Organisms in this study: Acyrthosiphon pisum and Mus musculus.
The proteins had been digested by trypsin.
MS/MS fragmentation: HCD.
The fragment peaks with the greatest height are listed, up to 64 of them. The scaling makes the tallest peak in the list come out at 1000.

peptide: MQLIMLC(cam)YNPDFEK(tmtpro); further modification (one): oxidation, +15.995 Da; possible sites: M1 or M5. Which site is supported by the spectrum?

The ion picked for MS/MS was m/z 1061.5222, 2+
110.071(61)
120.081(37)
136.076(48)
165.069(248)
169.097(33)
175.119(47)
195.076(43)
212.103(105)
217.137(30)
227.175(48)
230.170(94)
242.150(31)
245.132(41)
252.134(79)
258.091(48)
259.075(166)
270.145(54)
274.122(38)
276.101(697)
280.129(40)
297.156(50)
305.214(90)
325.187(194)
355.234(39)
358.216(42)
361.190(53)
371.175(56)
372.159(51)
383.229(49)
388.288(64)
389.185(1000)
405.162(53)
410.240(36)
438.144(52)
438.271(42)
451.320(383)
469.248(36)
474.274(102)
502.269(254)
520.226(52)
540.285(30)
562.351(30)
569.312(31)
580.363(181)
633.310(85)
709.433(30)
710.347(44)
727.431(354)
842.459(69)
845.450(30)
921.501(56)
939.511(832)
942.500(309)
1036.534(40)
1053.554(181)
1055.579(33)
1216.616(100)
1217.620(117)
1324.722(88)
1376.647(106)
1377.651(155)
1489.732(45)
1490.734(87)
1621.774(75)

Supporting ion data: b2 at 276.101, b3 at 389.185 and b4 at 502.269. Fit: M1, not M5. The peptide is M(ox)QLIMLC(cam)YNPDFEK(tmtpro), with the modification on M1.

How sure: 99%
Assigned peaks: {"y1": 451.320, "y2": 580.363, "y3": 727.431, "y4": 842.459, "y5": 939.511, "y6": 1053.554, "y7": 1216.616, "y8": 1376.647, "y9": 1489.732, "b2": 276.101, "b3": 389.185, "b4": 502.269, "b5": 633.310, "y2-H2O": 562.351, "y5-H2O": 921.501, "y6-NH3": 1036.534, "b2-CH4SO": 212.103, "b2-H2O": 258.091, "b2-NH3": 259.075, "b3-CH4SO": 325.187, "b3-H2O": 371.175, "b3-NH3": 372.159, "b4-CH4SO": 438.271, "b5-CH4SO": 569.312, "a3": 361.190, "a4": 474.274, "internal-IM-CO": 217.137, "internal-LI": 227.175, "internal-QL": 242.150, "internal-IM": 245.132, "internal-LC(cam)": 274.122, "internal-QLI": 355.234, "internal-LIM": 358.216, "internal-MLC(cam)": 405.162, "internal-C(cam)YN": 438.144, "imm F": 120.081, "imm Y": 136.076, "cleaved tag": 305.214, "y7 13C": 1217.620, "y8 13C": 1377.651}